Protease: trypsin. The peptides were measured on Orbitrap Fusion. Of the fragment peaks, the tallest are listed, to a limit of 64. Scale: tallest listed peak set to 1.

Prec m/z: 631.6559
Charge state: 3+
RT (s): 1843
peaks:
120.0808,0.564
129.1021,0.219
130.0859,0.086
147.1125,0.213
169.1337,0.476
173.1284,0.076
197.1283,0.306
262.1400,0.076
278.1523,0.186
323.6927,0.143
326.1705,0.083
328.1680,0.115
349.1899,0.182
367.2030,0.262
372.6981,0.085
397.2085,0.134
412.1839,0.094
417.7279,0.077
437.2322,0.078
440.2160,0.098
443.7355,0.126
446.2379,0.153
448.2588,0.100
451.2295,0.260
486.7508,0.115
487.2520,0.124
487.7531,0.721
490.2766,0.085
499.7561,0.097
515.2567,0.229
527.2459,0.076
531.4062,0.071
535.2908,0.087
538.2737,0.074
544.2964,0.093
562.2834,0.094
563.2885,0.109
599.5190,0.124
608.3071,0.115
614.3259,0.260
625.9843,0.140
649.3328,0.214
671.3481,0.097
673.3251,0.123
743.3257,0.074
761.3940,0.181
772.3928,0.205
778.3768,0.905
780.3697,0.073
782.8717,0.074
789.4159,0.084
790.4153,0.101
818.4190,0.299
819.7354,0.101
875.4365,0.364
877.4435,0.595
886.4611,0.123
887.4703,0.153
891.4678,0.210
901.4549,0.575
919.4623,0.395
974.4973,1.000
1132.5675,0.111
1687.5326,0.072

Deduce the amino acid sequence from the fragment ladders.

For the precursor at m/z 631.6559 in charge state 3+, the neutral mass is 1891.946 Da.

In the y series, reading runs from the C-terminus and begins at water plus a proton (19.018):
y1 147.1125: +128.0947 = K
y2 278.1523: +131.0398 = M
y3 349.1899: +71.0376 = A
y4 448.2588: +99.0689 = V
y5 535.2908: +87.0320 = S
y6 649.3328: +114.0420 = N
y7 778.3768: +129.0440 = E
y8 877.4435: +99.0667 = V
y9 974.4973: +97.0538 = P
y11 1132.5675: +158.0702 = a gap (could be A + S, or G + T, in either order)
The last y ion falls 760.39 short of MH+, which corresponds to a gap, not read here

b ladder from the N-terminus, baseline proton = 1.007:
b ion 515.2567: +514.2494 = a gap, not read here
b ion 614.3259: +99.0692 = V
b ion 761.3940: +147.0681 = F
b ion 818.4190: +57.0250 = G
b ion 919.4623: +101.0433 = T

Putting the steps together: {514.2494}VFGTPVENSVAMK. This is not a full sequence.

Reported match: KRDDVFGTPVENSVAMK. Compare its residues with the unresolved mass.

KRDD accounts for the 514.2494 gap (calc. 514.250).
The whole peptide comes to 1891.946 Da, against 1891.946 measured.

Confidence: very strong, 99%
Peak labels: y9 (974.4973), y7 (778.3768), y9^2+ (487.7531), y8 (877.4435), b8-H2O (901.4549), imm F (120.0808), internal PV-CO (169.1337), b8 (919.4623), internal PV (197.1283), b7 (818.4190), b5 (614.3259), b8-H2O^2+ (451.2295), b4 (515.2567), y1-H2O (129.1021), y6 (649.3328), y1 (147.1125), a8 (891.4678), y2 (278.1523), y3 (349.1899), b6 (761.3940), p-NH3^3+ (625.9843), y11 (1132.5675), a7 (790.4153), y4 (448.2588), internal PVEN (440.2160), b9-H2O^2+ (499.7561), y5 (535.2908), y1-NH3 (130.0859), internal PVE (326.1705), internal PVENS (527.2459), y10^2+ (538.2737)